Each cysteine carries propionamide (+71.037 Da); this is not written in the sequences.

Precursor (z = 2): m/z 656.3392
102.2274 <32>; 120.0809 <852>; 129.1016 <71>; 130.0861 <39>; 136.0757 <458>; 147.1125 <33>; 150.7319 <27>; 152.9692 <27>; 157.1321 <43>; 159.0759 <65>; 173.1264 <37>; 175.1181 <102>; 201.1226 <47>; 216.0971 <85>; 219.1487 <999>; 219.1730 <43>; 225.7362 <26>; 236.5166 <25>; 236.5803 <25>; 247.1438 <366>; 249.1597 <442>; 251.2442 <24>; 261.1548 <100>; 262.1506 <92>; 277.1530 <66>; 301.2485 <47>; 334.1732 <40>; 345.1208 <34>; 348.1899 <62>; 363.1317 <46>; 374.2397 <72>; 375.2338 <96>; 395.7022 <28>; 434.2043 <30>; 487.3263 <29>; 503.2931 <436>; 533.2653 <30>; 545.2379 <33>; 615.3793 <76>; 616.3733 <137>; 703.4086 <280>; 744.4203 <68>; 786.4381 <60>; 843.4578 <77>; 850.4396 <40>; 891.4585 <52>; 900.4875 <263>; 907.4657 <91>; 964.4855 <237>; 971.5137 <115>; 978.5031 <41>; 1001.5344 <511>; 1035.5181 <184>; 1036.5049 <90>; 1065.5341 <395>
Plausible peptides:
1. YLGSM[Oxidation]EGAILGGK	highly likely
Calculated mass: 1310.6540 Da
Precursor mass error: +7.5 ppm
Share of listed intensity explained: 24%
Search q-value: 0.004
Source protein: 15-cis-phytoene desaturase, chloroplastic/chromoplastic (PANT1444_LOCUS20777, A0A7S0NFU5)
Precursor neutral mass: 1310.664 Da
Ion assignments:
136.0757 immonium Y
249.1597 a2
1035.5181 y11
971.5137 y11-CH4SO
261.1548 y3
615.3793 y7
374.2397 y4
129.1016 y1-H2O
744.4203 y8
277.1530 b2
891.4585 y9
978.5031 y10
334.1732 b3
130.0861 y1-NH3
147.1125 y1
487.3263 y5

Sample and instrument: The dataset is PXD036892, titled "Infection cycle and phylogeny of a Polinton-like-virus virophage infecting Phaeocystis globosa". Recorded for this sample: method: Q Exactive HF. Enzyme: trypsin. Fragmentation type: HCD.